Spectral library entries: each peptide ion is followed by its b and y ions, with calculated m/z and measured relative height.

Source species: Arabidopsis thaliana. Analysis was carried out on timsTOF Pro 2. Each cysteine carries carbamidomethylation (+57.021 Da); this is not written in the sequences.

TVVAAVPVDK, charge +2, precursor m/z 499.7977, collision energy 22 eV
371.229 47 b4
442.266 38 b5
458.261 100 y4
557.329 30 y5
628.366 46 y6
699.404 46 y7
798.472 89 y8

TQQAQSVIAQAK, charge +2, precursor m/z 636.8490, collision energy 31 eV
230.114 100 b2
429.209 75 b4
530.330 98 y5
557.268 58 b5
629.398 59 y6
644.300 50 b6
716.430 31 y7
844.489 96 y8
856.452 69 b8
915.526 81 y9
1043.584 85 y10
1171.643 47 y11

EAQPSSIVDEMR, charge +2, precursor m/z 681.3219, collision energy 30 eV
329.146 48 b3
435.202 58 y3
550.229 100 y4
649.297 69 y5
762.381 39 y6
849.413 42 y7
936.445 47 y8
1033.498 51 y9

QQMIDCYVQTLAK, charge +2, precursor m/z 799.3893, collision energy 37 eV
331.234 77 y3
388.165 16 b3
432.282 71 y4
560.340 40 y5
616.276 48 b5
659.409 40 y6
822.472 51 y7
982.503 82 y8
1097.530 100 y9
1341.654 38 y11

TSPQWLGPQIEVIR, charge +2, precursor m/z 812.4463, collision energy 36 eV
387.271 38 y3
516.314 31 y4
600.278 51 b5
629.398 35 y5
713.362 100 b6
770.383 48 b7
854.509 44 y7
911.531 61 y8
1024.615 58 y9
1108.579 6 b10
1210.694 44 y10

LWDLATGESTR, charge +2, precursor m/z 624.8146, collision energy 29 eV
363.199 41 y3
415.198 100 b3
549.263 31 y5
650.310 65 y6
700.366 33 b6
721.348 92 y7
834.432 28 y8
949.458 41 y9
1135.538 24 y10

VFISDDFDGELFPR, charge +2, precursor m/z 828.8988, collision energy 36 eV
272.172 100 y2
419.240 29 y3
532.324 38 y4
562.287 57 b5
661.367 43 y5
677.314 31 b6
718.388 77 y6
980.484 27 y8
1095.510 53 y9
1210.537 62 y10
1297.570 35 y11
1410.654 38 y12

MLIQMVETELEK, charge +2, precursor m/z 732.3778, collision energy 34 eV
518.282 35 y4
617.315 43 b5
748.372 100 y6
847.441 81 y7
978.481 65 y8
1106.540 20 y9
1219.624 41 y10

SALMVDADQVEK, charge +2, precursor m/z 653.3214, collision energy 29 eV
272.160 84 b3
403.201 63 b4
502.269 60 b5
503.282 36 y4
617.296 46 b6
618.309 33 y5
689.346 19 y6
803.360 60 b8
804.373 100 y7
903.442 43 y8
1034.482 41 y9
1147.566 5 y10

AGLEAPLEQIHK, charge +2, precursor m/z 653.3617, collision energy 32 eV
242.150 33 b3
371.193 100 b4
397.256 59 y3
442.230 53 b5
654.357 38 y5
767.441 40 y6
864.494 83 y7
909.468 24 b9
935.531 17 y8
1064.573 11 y9

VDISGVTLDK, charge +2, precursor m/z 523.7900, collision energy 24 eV
328.187 46 b3
415.219 72 b4
476.271 19 y4
632.361 38 y6
719.393 100 y7
832.477 59 y8
947.504 28 y9

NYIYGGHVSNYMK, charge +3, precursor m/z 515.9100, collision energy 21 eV
278.114 47 b2
391.198 27 b3
439.713 73 y7 2+
496.735 100 y9 2+
555.260 27 y4
578.266 54 y10 2+
634.808 35 y11 2+
642.292 36 y5
716.340 68 y12 2+
741.360 56 y6
805.363 50 b7
878.419 39 y7
935.440 60 y8
991.463 42 b9
992.462 26 y9
1155.525 23 y10

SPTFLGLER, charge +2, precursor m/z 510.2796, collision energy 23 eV
286.140 81 b3
433.208 75 b4
474.267 71 y4
546.292 100 b5
587.351 80 y5
603.314 29 b6
734.420 64 y6
835.467 86 y7
932.520 71 y8